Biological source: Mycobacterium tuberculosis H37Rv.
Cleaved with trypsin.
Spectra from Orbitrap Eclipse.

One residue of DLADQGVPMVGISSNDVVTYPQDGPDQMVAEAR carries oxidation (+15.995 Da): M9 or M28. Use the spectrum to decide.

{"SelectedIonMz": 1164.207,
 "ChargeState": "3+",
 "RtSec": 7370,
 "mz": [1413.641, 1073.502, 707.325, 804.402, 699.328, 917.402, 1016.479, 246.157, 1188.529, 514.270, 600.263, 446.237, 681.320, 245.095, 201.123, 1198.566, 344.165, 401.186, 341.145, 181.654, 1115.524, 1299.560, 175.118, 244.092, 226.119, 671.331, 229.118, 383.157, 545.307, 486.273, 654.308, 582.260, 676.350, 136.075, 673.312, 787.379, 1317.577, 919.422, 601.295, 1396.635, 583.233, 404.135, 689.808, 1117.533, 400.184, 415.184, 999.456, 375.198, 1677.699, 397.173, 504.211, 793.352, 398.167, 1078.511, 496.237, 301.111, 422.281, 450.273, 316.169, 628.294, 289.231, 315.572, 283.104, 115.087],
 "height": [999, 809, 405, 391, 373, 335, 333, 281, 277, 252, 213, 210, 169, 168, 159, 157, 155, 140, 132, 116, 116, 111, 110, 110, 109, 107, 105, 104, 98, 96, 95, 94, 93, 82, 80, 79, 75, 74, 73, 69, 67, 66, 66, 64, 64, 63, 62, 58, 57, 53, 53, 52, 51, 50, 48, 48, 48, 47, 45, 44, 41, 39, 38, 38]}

Compatible with y13++ at 707.325, y10+ at 1073.502 and y13+ at 1413.641: M9. Not compatible: M28. The modification resides on M9; written in full, DLADQGVPM(+15.99)VGISSNDVVTYPQDGPDQMVAEAR.

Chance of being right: 0.99
Peak identities: 1413.641 -> y13+, 1073.502 -> y10+, 707.325 -> y13++, 804.402 -> y7+, 699.328 -> b7+, 1016.479 -> y9+, 246.157 -> y2+, 1188.529 -> y11+, 514.270 -> internal PM(+15.99)VGI, 600.263 -> b6+, 446.237 -> y4+, 681.320 -> b7-H2O+, 245.095 -> internal PM(+15.99), 201.123 -> a2+, 344.165 -> internal VPM(+15.99), 401.186 -> internal GVPM(+15.99), 341.145 -> internal PQD, 1299.560 -> y12-NH3+, 175.118 -> y1+, 244.092 -> internal DQ, 226.119 -> internal PQ, 671.331 -> a7+, 229.118 -> b2+, 545.307 -> y5+, 676.350 -> y6+, 136.075 -> imm(Y), 787.379 -> y7-NH3+, 919.422 -> y8+, 1396.635 -> y26++, 583.233 -> b6-NH3+, 400.184 -> internal DQGV, 415.184 -> b4+, 999.456 -> y9-NH3+, 375.198 -> y3+, 397.173 -> b4-H2O+, 504.211 -> internal YPQD, 398.167 -> internal PQDG, 301.111 -> internal DQG